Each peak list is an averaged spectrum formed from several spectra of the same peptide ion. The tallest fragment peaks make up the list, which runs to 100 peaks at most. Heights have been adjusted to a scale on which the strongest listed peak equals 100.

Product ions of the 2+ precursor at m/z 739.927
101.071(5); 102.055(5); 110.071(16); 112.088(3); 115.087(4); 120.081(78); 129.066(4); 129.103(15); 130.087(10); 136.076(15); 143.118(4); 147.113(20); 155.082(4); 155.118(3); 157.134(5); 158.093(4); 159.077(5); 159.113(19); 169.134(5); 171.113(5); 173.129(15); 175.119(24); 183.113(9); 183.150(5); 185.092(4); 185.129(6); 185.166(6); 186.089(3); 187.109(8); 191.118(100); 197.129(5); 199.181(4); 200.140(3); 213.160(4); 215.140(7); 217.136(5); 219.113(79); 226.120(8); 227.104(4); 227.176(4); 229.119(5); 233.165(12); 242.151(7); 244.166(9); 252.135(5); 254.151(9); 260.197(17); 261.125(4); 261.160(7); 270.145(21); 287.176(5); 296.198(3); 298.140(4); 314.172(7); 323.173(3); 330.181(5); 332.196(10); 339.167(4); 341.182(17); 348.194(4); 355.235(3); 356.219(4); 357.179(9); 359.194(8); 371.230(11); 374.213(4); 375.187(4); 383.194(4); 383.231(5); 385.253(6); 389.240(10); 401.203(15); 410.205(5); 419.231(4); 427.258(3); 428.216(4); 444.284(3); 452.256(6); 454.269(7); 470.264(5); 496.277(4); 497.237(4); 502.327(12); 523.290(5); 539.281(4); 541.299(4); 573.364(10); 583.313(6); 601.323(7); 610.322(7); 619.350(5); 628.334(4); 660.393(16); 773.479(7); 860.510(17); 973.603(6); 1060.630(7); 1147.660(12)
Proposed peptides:
  AFLSSLSLSALEIK (99%)
Chemical formula: C68H115N15O21
Calculated monoisotopic mass: 1477.8392 Da
Residues the ladder does not order: A1-F2
Fragment assignments: 191.118 (a2), 219.113 (b2), 120.081 (imm. F), 147.113 (y1), 260.197 (y2), 860.510 (y8), 660.393 (y6), 401.203 (internal SALE), 129.103 (y1-H2O), 1147.660 (y11), 502.327 (y4), 233.165 (internal FL-CO), 371.230 (y3-H2O), 389.240 (y3), 130.087 (y1-NH3), 573.364 (y5), 332.196 (b3), 359.194 (internal SLSA), 1060.630 (y10), 314.172 (internal ALE), 773.479 (y7), 261.160 (internal FL), 185.129 (internal AL), 973.603 (y9), 330.181 (internal FLS-H2O), 159.077 (internal SA), 619.350 (b6), 157.134 (internal AL-CO), 102.055 (imm. E), 375.187 (internal SSLS), 419.231 (b4), 348.194 (internal FLS), 356.219 (internal LEI), 427.258 (internal ALEI)

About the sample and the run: The biological source of the sample is Escherichia coli. Fragmentation method: HCD.